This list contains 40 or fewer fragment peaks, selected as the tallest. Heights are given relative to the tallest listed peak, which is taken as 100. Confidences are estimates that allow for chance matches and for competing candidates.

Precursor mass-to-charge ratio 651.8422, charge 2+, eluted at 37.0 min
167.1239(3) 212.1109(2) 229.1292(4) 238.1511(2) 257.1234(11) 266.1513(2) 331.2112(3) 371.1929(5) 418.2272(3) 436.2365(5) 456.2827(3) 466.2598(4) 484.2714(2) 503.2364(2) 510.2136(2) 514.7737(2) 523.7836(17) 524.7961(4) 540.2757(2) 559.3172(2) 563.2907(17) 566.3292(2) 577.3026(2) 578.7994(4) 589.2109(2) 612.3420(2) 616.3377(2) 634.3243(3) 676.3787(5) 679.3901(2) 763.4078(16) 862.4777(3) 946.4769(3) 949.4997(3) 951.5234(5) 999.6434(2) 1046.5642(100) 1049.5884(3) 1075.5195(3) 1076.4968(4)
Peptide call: (+57.02)-AQPSVSLGAPYR, 0.70; else another sequence or form, 0.30
Peak annotations: a2 at 229.1292; b2 at 257.1234; internal PSVS at 371.1929; y9-H2O^2 at 466.2598; internal PSVSL at 484.2714; y10-H2O^2 at 514.7737; y10^2 at 523.7836; b5 at 540.2757; y5 at 563.2907; y11-H2O^2 at 578.7994; y6 at 676.3787; y7 at 763.4078; y8 at 862.4777; y9 at 949.4997; y10 at 1046.5642

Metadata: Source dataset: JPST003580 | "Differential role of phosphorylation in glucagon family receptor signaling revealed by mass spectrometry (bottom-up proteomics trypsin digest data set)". Species sampled: Homo sapiens. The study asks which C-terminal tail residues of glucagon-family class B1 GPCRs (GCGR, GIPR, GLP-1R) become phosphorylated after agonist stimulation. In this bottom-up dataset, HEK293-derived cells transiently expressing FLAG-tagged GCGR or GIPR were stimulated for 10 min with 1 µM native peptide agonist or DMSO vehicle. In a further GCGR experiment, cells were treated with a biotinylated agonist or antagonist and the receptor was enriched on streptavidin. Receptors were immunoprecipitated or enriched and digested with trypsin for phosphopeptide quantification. The sample: strain: FreeStyle 293-F; material: cells; treatment: biotinylated GCGR antagonist; dose: 1 µM; time: 10 min. Proteolysis was carried out with trypsin.